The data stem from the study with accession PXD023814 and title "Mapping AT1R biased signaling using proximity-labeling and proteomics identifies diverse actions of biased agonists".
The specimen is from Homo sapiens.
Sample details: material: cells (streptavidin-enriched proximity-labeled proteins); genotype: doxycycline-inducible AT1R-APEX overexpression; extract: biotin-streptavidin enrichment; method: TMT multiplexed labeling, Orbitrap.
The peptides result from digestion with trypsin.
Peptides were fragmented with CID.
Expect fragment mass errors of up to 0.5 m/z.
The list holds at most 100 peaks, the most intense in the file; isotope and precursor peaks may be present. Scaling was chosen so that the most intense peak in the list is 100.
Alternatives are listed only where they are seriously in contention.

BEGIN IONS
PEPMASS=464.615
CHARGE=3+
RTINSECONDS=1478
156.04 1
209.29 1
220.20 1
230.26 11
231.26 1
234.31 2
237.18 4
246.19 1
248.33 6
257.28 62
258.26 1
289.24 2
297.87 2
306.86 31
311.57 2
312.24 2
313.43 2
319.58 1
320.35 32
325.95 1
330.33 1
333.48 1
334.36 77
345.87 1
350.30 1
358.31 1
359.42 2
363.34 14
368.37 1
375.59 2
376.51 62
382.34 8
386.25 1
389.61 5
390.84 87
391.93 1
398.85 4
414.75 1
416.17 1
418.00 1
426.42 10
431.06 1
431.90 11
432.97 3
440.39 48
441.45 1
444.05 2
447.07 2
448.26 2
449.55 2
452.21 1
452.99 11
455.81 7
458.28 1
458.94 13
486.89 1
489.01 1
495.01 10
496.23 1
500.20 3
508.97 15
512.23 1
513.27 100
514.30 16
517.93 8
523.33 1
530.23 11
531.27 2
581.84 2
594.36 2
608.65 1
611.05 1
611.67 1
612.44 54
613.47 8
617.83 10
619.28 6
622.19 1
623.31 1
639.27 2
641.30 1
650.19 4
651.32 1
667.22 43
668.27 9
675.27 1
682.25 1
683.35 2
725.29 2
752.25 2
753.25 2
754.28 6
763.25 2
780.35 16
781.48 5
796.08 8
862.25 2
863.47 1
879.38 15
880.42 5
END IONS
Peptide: [+229.1629]-WNHLVHK[+229.1629]
Confidence: secure, 99%
Mods: a TMT 6/10/11-plex tag on the N-terminus and a TMT 6/10/11-plex tag on K7; Elemental formula: C60[13C]8H104N16[15N]2O13; Bond coverage: 5 of 6; Protein: Acyl-CoA 6-desaturase (FADS2, O95864); Organism: Homo sapiens; Measured neutral mass: 1390.823 Da; Order not shown by the fragments: W1-N2
Ion assignments:
mz,ion
257.28,y2^2+
306.86,y3^2+
334.36,b3^2+
363.34,y4^2+
376.51,y1
390.84,b4^2+
431.90,y5^2+
440.39,b5^2+
458.94,prec-H2O^3+
508.97,b6^2+
513.27,y2
514.30,y2 13C
530.23,b2
531.27,b2 13C
612.44,y3
613.47,y3 13C
650.19,b3-NH3
651.32,b3-NH3 13C
667.22,b3
668.27,b3 13C
725.29,y4
780.35,b4
781.48,b4 13C
879.38,b5
880.42,b5 13C